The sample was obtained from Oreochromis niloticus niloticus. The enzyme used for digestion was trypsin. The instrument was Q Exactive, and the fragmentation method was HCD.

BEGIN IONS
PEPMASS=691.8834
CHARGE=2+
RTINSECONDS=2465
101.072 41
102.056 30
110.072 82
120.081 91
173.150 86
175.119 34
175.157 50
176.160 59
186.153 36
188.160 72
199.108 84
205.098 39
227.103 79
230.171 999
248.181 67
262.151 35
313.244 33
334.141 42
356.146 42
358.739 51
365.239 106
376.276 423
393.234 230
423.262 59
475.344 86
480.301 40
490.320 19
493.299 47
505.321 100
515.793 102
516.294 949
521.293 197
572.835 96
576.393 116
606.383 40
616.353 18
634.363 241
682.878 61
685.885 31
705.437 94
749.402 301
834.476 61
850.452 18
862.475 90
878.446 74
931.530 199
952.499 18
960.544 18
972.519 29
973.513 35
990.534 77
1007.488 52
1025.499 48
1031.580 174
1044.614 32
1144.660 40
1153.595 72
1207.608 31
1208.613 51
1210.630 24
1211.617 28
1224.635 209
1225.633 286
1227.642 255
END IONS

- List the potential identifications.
  #1 [TMT6plex]-YQLDEEK[TMT6plex] [0.98]

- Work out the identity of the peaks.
  101.072 [immonium Q], 102.056 [immonium E], 230.171 [intact tag], 365.239 [a1], 376.276 [y1], 393.234 [b1], 493.299 [a2], 505.321 [y2], 521.293 [b2], 606.383 [a3], 616.353 [y3-H2O], 634.363 [y3], 682.878 [prec-H2O^2], 749.402 [b4], 850.452 [a5], 862.475 [y5], 878.446 [b5], 972.519 [y6-H2O], 973.513 [y6-NH3], 990.534 [y6], 1007.488 [b6]

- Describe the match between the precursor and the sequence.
  Theoretical m/z 691.8820; mass error +2.0 ppm.

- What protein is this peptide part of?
  Desmoplakin a (DSP, I3JTG4), residues 1124 to 1130.

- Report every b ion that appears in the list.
  b1, b2, b4, b5 and b6.

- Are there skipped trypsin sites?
  No, none.